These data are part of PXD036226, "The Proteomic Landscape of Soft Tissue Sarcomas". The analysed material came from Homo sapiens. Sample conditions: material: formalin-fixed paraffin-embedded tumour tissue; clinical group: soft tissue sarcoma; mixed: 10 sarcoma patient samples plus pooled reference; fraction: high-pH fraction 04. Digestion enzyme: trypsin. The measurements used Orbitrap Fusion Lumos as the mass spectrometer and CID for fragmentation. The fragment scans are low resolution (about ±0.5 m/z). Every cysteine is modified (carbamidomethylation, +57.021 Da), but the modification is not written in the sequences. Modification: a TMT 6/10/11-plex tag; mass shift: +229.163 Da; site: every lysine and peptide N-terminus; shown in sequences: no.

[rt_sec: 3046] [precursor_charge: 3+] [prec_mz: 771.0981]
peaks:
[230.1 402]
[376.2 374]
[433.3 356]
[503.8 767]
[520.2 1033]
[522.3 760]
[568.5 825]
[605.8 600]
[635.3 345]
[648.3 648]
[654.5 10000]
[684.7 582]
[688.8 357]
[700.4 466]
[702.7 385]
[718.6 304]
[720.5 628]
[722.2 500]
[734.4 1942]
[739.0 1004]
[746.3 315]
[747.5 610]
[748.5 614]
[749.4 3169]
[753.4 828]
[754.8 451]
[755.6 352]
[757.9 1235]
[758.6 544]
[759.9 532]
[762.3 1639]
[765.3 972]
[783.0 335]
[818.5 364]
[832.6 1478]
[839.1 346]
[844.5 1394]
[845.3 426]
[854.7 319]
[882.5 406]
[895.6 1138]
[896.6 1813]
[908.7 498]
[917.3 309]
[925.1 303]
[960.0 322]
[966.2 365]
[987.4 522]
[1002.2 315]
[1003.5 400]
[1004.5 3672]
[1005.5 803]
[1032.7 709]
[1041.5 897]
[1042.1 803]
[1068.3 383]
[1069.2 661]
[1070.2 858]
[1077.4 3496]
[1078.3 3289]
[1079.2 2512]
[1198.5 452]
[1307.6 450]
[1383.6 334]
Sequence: YEIKE[Methyl]GDCPVQSGK, probability 70%; else YEIKEGD[Methyl]CPVQSGK, probability 15%
Species: Homo sapiens
Observed mass: 2310.272 Da
Fragment annotation, assuming the first:
654.5  b_7^2
1004.5  y_7
734.4  b_8^2
896.6  b_11^2
832.6  b_10^2
844.5  y_6
895.6  y_12^2
520.2  y_3
765.3  prec-H2O^3
568.5  b_5^2
1005.5  y_7 M+1
522.3  b_2
648.3  y_4
747.5  y_5
1307.6  b_7
845.3  y_6 M+1
376.2  y_1
433.3  y_2
839.1  y_11^2
635.3  b_3
783.0  b_9^2